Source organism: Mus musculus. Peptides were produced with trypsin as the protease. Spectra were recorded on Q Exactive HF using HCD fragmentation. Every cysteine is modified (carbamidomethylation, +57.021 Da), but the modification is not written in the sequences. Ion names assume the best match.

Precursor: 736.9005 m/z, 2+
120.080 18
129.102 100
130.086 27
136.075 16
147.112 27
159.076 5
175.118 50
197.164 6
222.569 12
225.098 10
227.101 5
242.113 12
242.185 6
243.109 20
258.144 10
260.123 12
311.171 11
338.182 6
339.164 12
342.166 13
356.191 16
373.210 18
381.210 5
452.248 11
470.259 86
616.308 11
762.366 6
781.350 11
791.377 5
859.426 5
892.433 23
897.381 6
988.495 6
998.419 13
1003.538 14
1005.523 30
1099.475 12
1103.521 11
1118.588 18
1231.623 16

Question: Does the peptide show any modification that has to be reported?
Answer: No, none to report.

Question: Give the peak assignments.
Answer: 129.102 y1-H2O+, 470.259 y4+, 130.086 y1-NH3+, 147.112 y1+, 373.210 y3+, 120.080 imm. F, 1231.623 y10+, 1003.538 b8+, 452.248 y4-H2O+, 616.308 y10++, 1103.521 y9+, 258.144 y2-H2O+, 988.495 y8+, 242.185 b2+, 381.210 b6++

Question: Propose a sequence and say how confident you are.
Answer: KIKDEFLEPPEK [99%]

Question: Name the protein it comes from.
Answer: RING finger protein 17 (Rnf17, Q99MV7), residues 801 to 812.

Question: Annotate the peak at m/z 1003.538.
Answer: The m/z 1003.538 peak is b8+, meaning the first 8 residues (KIKDEFLE), charge 1+.